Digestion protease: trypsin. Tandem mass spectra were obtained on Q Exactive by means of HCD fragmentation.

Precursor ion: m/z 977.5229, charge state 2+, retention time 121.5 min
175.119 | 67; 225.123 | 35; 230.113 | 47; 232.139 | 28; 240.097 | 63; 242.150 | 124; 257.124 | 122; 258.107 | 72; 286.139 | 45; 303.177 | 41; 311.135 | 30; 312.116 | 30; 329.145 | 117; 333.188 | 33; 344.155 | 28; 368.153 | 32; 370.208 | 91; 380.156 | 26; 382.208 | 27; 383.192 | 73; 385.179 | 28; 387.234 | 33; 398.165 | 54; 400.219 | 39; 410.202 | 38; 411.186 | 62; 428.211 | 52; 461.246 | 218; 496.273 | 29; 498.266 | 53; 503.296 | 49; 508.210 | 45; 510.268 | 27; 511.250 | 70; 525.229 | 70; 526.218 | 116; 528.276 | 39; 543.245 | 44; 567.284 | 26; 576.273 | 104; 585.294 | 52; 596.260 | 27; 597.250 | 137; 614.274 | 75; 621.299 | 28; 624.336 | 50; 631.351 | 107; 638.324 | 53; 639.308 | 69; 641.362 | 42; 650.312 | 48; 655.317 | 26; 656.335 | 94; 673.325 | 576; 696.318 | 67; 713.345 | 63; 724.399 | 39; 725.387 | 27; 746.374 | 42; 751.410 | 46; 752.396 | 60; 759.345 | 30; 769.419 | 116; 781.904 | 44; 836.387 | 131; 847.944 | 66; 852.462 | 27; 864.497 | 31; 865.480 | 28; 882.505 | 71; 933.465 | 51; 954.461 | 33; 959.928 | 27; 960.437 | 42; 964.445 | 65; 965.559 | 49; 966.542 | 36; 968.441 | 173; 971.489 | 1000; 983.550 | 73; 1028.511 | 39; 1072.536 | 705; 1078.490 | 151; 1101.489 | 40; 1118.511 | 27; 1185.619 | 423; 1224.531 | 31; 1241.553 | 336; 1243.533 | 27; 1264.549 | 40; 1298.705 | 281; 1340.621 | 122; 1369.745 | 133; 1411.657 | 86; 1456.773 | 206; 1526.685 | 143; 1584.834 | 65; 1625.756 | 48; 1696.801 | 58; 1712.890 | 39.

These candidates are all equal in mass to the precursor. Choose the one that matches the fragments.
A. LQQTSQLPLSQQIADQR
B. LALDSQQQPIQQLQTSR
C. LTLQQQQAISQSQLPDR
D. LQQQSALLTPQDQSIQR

Answer: D, LQQQSALLTPQDQSIQR.

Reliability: very high, 99%
Marked peaks:
  175.119 y(1)
  225.123 b(2)-NH3
  242.150 b(2)
  257.124 int QQ
  303.177 y(2)
  344.155 int QQS
  370.208 b(3)
  400.219 int QSAL
  498.266 b(4)
  503.296 y(4)
  567.284 b(5)-H2O
  585.294 b(5)
  631.351 y(5)
  638.324 b(6)-H2O
  639.308 b(6)-NH3
  656.335 b(6)
  746.374 y(6)
  751.410 b(7)-H2O
  752.396 b(7)-NH3
  769.419 b(7)
  847.944 y(15)-H2O++
  864.497 b(8)-H2O
  865.480 b(8)-NH3
  882.505 b(8)
  954.461 y(8)-NH3
  971.489 y(8)
  983.550 b(9)
  1072.536 y(9)
  1185.619 y(10)
  1298.705 y(11)
  1369.745 y(12)
  1456.773 y(13)
  1584.834 y(14)
  1712.890 y(15)